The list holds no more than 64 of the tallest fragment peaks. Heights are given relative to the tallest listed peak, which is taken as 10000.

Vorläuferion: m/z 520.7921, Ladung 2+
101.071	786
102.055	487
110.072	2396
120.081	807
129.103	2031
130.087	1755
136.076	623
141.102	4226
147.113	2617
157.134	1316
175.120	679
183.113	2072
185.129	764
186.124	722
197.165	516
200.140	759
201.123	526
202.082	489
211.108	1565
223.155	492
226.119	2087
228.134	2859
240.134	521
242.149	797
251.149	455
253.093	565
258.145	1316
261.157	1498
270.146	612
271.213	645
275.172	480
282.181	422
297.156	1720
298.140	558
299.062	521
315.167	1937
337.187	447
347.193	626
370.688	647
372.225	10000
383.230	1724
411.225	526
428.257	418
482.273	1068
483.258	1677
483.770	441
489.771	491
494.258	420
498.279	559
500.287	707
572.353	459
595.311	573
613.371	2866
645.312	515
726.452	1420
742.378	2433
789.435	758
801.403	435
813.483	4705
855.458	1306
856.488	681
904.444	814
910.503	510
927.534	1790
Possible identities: {"K[Carbamidomethyl]IFTFAEK": 0.70, "[Carbamidomethyl]-KIFTFAEK": 0.20}
Neutral mass: 1039.570 Da
Marked peaks for the leading candidate:
101.071	786 <unknown>
102.055	487 <immonium E>
110.072	2396 <unknown>
120.081	807 <immonium F>
129.103	2031 <y1-H2O+>
130.087	1755 <y1-NH3+>
136.076	623 <unknown>
141.102	4226 <unknown>
147.113	2617 <y1+>
157.134	1316 <unknown>
175.120	679 <unknown>
183.113	2072 <unknown>
185.129	764 <unknown>
186.124	722 <unknown>
197.165	516 <unknown>
200.140	759 <unknown>
201.123	526 <unknown>
202.082	489 <unknown>
211.108	1565 <unknown>
223.155	492 <unknown>
226.119	2087 <unknown>
228.134	2859 <unknown>
240.134	521 <unknown>
242.149	797 <unknown>
251.149	455 <unknown>
253.093	565 <unknown>
258.145	1316 <y2-H2O+>
261.157	1498 <unknown>
270.146	612 <unknown>
271.213	645 <a2+>
275.172	480 <unknown>
282.181	422 <b2-NH3+>
297.156	1720 <unknown>
298.140	558 <unknown>
299.062	521 <unknown>
315.167	1937 <unknown>
337.187	447 <unknown>
347.193	626 <y3+>
370.688	647 <unknown>
372.225	10000 <unknown>
383.230	1724 <unknown>
411.225	526 <unknown>
428.257	418 <unknown>
482.273	1068 <unknown>
483.258	1677 <unknown>
483.770	441 <unknown>
489.771	491 <unknown>
494.258	420 <y4+>
498.279	559 <unknown>
500.287	707 <unknown>
572.353	459 <unknown>
595.311	573 <y5+>
613.371	2866 <unknown>
645.312	515 <unknown>
726.452	1420 <unknown>
742.378	2433 <y6+>
789.435	758 <unknown>
801.403	435 <unknown>
813.483	4705 <unknown>
855.458	1306 <y7+>
856.488	681 <unknown>
904.444	814 <unknown>
910.503	510 <unknown>
927.534	1790 <unknown>

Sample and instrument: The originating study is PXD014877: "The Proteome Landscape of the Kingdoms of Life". Experimental condition: organism: Gallus gallus; fraction: high-pH fraction 7. Digestion of the proteins employed trypsin. Tandem mass spectra were obtained on Q Exactive by means of HCD fragmentation.